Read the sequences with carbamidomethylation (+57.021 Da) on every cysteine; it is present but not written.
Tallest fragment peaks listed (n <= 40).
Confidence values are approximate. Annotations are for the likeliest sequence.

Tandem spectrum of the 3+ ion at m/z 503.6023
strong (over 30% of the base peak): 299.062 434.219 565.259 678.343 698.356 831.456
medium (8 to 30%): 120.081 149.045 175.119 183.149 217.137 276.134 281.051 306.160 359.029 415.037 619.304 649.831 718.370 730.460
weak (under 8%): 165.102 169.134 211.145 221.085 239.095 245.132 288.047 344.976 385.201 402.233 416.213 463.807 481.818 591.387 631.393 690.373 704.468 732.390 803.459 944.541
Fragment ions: {"120.081": "imm F", "175.119": "y1", "183.149": "a2", "211.145": "b2", "217.137": "int(LM-CO)", "245.132": "int(LM)", "306.160": "y2", "385.201": "int(PMR)", "434.219": "y3", "565.259": "y4", "619.304": "int(PMRFS)", "649.831": "y10++", "678.343": "y5", "698.356": "y11++", "718.370": "int(PMRFSV)", "732.390": "b6", "803.459": "a7", "831.456": "b7", "944.541": "b8"}
Candidate: IPMRFSVLMQMR (99%)
Molecular formula: C66H113N19O15S3; Calculated monoisotopic mass: 1507.7826 Da; Precursor error: +1.7 ppm; Matched intensity: 63%; Protein match: Tudor-interacting repair regulator protein (NUDT16L1, Q9BRJ7); Protein positions: 44-55; Species: Homo sapiens; Residues the ladder does not order: M3-S6

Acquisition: This sample is of Homo sapiens origin. Enzyme: trypsin. The spectra were recorded with HCD fragmentation.